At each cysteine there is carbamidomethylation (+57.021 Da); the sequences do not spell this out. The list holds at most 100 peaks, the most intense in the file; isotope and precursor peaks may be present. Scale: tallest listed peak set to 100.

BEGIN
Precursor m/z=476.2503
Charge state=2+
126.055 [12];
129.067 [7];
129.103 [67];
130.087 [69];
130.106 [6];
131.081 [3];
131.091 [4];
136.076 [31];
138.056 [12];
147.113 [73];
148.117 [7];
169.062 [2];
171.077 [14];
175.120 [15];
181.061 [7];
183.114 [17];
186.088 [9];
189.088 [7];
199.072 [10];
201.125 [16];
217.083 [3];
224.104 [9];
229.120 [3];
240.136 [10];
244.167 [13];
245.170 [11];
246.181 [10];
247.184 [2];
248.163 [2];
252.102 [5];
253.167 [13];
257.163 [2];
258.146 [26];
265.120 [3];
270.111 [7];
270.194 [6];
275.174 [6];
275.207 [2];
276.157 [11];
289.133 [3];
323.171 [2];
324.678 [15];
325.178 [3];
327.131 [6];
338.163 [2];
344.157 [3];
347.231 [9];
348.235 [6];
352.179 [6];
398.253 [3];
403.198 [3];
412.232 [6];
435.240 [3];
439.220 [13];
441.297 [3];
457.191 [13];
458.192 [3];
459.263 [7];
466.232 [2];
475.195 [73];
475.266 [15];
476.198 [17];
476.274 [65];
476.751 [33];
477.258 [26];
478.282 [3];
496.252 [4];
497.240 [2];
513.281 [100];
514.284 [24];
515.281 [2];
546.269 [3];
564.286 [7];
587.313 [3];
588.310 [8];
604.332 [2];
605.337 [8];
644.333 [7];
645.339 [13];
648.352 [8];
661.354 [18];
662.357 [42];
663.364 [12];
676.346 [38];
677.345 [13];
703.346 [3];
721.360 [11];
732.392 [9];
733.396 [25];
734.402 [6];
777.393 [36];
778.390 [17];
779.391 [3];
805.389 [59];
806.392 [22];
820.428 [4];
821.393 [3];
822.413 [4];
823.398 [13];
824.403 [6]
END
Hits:
1. IRQDYEK (near certain)
PTMs: none | Formula: C41H66N12O14 | Mass error: +4.1 ppm | Bonds covered: 5 of 6 | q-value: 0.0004 | Organism: Arabidopsis thaliana
Assigned peaks: 147.113 -> y1+ +K, 276.157 -> y2+ +E, 439.220 -> y3+ +Y, 270.194 -> b2+ +IR, 398.253 -> b3+ +Q, 513.281 -> b4+ +D, 676.346 -> b5+ +Y, 805.389 -> b6+ +E, 403.198 -> b6++, 129.103 -> y1-H2O+, 130.087 -> y1-NH3+, 258.146 -> y2-H2O+, 253.167 -> b2-NH3+, 496.252 -> b4-NH3+, 648.352 -> a5+, 777.393 -> a6+, 136.076 -> imm. Y, 130.106 -> y1-H2O+ M+1, 131.091 -> y1-NH3+ M+1, 148.117 -> y1+ M+1, 514.284 -> b4+ M+1, 677.345 -> b5+ M+1, 778.390 -> a6+ M+1, 779.391 -> a6+ M+2, 806.392 -> b6+ M+1

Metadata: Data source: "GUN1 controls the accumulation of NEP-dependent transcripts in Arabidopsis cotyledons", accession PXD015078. Organism(s): Arabidopsis thaliana. Sample details: strain: Col-0; genotype: wild type; material: seedlings (cotyledons); treatment: none (no lincomycin); time: 6 days after sowing; extract: soluble protein fraction. Digested with trypsin. Acquisition instrument: Q Exactive.